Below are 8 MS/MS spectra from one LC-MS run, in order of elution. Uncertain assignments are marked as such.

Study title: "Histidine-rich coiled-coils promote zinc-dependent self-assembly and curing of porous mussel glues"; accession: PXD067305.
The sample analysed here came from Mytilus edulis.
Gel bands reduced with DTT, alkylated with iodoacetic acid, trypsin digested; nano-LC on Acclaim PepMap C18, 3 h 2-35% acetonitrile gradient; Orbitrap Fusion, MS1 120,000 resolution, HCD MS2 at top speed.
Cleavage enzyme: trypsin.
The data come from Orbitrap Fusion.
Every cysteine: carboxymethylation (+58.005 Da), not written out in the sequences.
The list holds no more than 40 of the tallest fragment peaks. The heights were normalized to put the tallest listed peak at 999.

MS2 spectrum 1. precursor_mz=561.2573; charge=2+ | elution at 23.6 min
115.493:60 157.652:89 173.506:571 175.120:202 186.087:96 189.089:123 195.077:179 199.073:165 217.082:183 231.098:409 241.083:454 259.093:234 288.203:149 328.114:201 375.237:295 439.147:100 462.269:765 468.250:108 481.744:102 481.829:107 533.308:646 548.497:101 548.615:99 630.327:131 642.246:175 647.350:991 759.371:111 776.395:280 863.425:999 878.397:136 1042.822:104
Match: EESENASSLR
Est. probability: 0.99
Other candidates: none in contention
Fragment annotation: y1 = 175.12 | int(NA) = 186.09 | int(ES-CO) = 189.09 | int(ES-H2O) = 199.07 | int(ES) = 217.08 | a2 = 231.10 | b2-H2O = 241.08 | b2 = 259.09 | y2 = 288.20 | b3-H2O = 328.11 | y3 = 375.24 | y4 = 462.27 | y5 = 533.31 | y6-NH3 = 630.33 | y6 = 647.35 | y7-NH3 = 759.37 | y7 = 776.40 | y8 = 863.43

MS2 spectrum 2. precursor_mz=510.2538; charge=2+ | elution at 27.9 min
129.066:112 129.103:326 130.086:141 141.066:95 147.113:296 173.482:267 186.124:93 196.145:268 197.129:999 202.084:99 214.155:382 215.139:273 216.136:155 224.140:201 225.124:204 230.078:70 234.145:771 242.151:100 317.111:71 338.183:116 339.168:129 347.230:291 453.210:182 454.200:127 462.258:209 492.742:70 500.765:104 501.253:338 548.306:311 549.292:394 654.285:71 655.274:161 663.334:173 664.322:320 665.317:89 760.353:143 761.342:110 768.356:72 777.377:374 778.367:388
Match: QLNDSN[+0.9840]LSK
Est. probability: 0.98
Other candidates: none in contention
Fragment annotation: y1-H2O = 129.10 | y1-NH3 = 130.09 | y1 = 147.11 | int(ND-CO) = 202.08 | a2 = 214.16 | y2-H2O = 216.14 | b2-H2O = 224.14 | b2-NH3 = 225.12 | int(ND) = 230.08 | y2 = 234.15 | b2 = 242.15 | int(NDS) = 317.11 | b3-H2O = 338.18 | b3-NH3 = 339.17 | y3 = 347.23 | b4-H2O = 453.21 | b4-NH3 = 454.20 | y4 = 462.26 | p-H2O(2+) = 501.25 | y5 = 549.29 | b6-H2O = 655.27 | y6 = 664.32 | y7-H2O = 760.35 | y7-NH3 = 761.34 | b7-H2O = 768.36 | y7 = 778.37

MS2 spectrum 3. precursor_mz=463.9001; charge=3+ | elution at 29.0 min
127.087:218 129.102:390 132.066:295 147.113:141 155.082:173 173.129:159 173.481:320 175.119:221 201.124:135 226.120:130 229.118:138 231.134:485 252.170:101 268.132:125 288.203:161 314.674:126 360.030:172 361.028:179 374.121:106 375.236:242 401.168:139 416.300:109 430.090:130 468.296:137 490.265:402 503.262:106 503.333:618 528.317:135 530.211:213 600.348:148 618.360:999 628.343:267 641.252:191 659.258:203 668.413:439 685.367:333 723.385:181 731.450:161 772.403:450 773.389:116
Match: [+27.9949]-EKDEEIDSIRK
Est. probability: 0.85
Other candidates: none in contention
Fragment annotation: y1-H2O = 129.10 | y1 = 147.11 | y4(2+) = 252.17 | b2-H2O = 268.13 | int(DEE) = 374.12 | b3 = 401.17 | y3 = 416.30 | y4 = 503.33 | b4 = 530.21 | y5-H2O = 600.35 | y5 = 618.36 | b5 = 659.26 | y6 = 731.45

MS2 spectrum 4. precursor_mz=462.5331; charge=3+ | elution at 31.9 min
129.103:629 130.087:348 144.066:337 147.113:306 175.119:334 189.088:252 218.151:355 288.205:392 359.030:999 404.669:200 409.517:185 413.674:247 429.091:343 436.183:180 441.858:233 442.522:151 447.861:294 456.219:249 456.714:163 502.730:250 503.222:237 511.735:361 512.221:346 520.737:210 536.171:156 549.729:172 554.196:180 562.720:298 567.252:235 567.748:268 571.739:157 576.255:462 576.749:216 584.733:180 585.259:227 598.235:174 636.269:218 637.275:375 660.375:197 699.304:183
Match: DTEEALRDAEAK with a calcium ion in place of two protons (+37.947 Da); the site is not settled
Est. probability: 0.40
Other candidates: none in contention
Fragment annotation: y1-H2O = 129.10 | y1-NH3 = 130.09 | y1 = 147.11 | a2 = 189.09 | y2 = 218.15 | y8(2+) = 456.22 | y9-H2O(2+) = 511.74 | y9-NH3(2+) = 512.22 | y9(2+) = 520.74 | y10-H2O(2+) = 576.26 | y10-NH3(2+) = 576.75 | b10(2+) = 584.73 | y10(2+) = 585.26

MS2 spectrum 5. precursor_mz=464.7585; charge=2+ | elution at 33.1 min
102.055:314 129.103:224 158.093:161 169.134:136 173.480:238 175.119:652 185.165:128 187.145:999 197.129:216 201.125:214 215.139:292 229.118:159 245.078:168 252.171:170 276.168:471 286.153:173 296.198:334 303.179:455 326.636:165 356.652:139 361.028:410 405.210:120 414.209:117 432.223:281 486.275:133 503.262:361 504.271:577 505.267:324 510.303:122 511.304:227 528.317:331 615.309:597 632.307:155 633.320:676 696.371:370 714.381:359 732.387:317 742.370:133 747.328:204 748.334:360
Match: TLVE[-18.0106]VETR
Est. probability: 0.65
Other candidates: T[-18.0106]LVEVETR (prob. 0.10)
Localization is not certain.
Fragment annotation (top candidate): Imm-E = 102.06 | y1-NH3 = 158.09 | y1 = 175.12 | a2 = 187.15 | b2-H2O = 197.13 | int(VE-CO) = 201.13 | b2 = 215.14 | int(VE) = 229.12 | y2 = 276.17 | b3-H2O = 296.20 | y3 = 405.21 | y5 = 615.31 | y6-H2O = 696.37 | y6 = 714.38

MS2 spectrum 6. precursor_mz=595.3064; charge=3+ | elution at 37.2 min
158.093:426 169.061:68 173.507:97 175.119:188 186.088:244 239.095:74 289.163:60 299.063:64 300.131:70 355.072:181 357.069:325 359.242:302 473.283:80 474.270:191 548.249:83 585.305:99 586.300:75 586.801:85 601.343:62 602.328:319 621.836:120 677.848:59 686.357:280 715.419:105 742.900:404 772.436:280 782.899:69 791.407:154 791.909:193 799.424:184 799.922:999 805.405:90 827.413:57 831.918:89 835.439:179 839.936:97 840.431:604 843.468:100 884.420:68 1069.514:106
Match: NANLERENAGLQN[+0.9840]ALR
Est. probability: 0.90
Other candidates: NANLERENAGLQ[+0.9840]NALR (prob. 0.05)
Localization is not certain.
Fragment annotation (top candidate): a2 = 158.09 | b2-NH3 = 169.06 | y1 = 175.12 | b2 = 186.09 | b3 = 300.13 | y3 = 359.24 | y4 = 474.27 | y5-NH3 = 585.31 | y5 = 602.33 | y11(2+) = 621.84 | y12-NH3(2+) = 677.85 | y12(2+) = 686.36 | y6 = 715.42 | y13(2+) = 742.90 | y7 = 772.44 | y14-NH3(2+) = 791.41 | y14-NH3(2+) 13C = 791.91 | y14(2+) = 799.92 | b15(2+) = 805.41 | b7 = 827.41 | y15(2+) = 835.44 | y8 = 843.47 | b10 = 1069.51

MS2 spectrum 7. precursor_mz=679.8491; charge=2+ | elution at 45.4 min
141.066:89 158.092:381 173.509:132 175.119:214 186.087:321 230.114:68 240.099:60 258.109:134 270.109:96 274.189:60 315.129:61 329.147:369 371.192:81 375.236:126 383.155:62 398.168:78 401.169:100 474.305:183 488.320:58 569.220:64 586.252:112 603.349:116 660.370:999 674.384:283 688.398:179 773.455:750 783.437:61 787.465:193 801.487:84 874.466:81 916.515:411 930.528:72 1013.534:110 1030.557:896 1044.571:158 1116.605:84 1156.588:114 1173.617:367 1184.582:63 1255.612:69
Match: NAE[+14.0157]NE[+14.0157]LGEVTVR
Est. probability: 0.90
Other candidates: none in contention
Fragment annotation: a2 = 158.09 | y1 = 175.12 | b2 = 186.09 | int(E[+14.0157]N-CO) = 230.11 | int(E[+14.0157]N-H2O) = 240.10 | int(E[+14.0157]N) = 258.11 | y2 = 274.19 | b3 = 329.15 | int(NE[+14.0157]L) = 371.19 | y3 = 375.24 | int(E[+14.0157]NE[+14.0157]-H2O) = 383.16 | int(E[+14.0157]NE[+14.0157]) = 401.17 | y4 = 474.31 | b5-NH3 = 569.22 | b5 = 586.25 | y5 = 603.35 | y6 = 660.37 | y7 = 773.46 | y8 = 916.52 | y9-NH3 = 1013.53 | y9 = 1030.56 | y10-NH3 = 1156.59 | y10 = 1173.62 | b11 = 1184.58

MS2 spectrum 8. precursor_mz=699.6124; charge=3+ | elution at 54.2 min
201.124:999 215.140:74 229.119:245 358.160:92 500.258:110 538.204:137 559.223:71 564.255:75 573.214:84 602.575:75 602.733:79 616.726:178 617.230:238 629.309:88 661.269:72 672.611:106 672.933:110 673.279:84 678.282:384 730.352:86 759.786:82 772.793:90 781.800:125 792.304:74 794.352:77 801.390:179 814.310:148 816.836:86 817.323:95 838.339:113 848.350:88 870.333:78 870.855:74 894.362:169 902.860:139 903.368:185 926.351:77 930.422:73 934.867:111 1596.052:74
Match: DLELSCAQFEATEQNM[+15.9949]R with a calcium ion in place of two protons (+37.947 Da) (unlocalised)
Est. probability: 0.40
Other candidates: none in contention
Fragment annotation: a2 = 201.12 | b2 = 229.12 | b3 = 358.16 | y4-CH4SO = 500.26 | y4 = 564.26 | y16(3+) = 661.27 | p-CH4SO(3+) = 678.28 | y6-CH4SO = 730.35 | y6 = 794.35 | y7-CH4SO = 801.39 | y14-CH4SO(2+) = 838.34 | y7-NH3 = 848.35 | y14(2+) = 870.33 | y15-CH4SO(2+) = 902.86 | y15-CH4SO(2+) 13C = 903.37 | y15-NH3(2+) = 926.35 | y15(2+) = 934.87